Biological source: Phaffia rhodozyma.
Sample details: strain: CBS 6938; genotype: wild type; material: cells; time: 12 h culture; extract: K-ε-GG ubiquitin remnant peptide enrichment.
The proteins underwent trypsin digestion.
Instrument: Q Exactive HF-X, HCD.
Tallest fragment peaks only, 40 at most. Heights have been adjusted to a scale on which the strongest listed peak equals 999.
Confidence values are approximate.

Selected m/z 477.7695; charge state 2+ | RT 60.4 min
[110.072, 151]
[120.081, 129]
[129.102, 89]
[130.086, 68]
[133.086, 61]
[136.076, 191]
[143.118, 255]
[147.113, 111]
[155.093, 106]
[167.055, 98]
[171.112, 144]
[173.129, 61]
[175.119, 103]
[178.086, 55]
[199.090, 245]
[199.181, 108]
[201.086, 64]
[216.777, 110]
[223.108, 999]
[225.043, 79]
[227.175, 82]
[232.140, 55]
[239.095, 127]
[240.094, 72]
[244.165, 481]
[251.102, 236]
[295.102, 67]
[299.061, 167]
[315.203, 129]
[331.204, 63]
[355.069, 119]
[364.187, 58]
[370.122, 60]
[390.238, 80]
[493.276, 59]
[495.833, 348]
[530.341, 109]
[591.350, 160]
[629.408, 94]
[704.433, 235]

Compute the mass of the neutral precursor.
953.524 Da [(m/z − 1.00728) × 2].

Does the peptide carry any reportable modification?
Modifications to report: none.

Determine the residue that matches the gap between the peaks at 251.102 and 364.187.
The interval measures 113.085 and matches leucine or isoleucine (L/I), residue mass 113.084.

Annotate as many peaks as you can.
147.113 = y1, 244.165 = y2, 315.203 = y3, 591.350 = y5, 704.433 = y6, 251.102 = b2, 364.187 = b3, 129.102 = y1-H2O, 130.086 = y1-NH3, 223.108 = a2, 199.181 = LI-CO internal, 227.175 = LI internal, 390.238 = YLI internal, 136.076 = Imm-Y

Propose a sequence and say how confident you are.
SYLIYAPK (confident)

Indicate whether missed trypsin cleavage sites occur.
The peptide contains none.

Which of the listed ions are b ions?
b2 and b3.